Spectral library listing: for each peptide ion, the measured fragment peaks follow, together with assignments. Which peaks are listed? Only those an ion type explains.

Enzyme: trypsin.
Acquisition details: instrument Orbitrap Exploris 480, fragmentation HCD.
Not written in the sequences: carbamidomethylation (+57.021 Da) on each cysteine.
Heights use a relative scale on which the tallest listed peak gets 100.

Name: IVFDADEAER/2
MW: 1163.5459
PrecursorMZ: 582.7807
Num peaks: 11
120.0807 21 imm. F
175.1187 13 y1
185.1647 75 a2
213.1598 28 b2
375.1980 8 y3
504.2404 19 y4
619.2667 10 y5
690.3035 38 y6
805.3315 33 y7
952.3994 100 y8
1051.4661 14 y9
How sure: very strong, 99%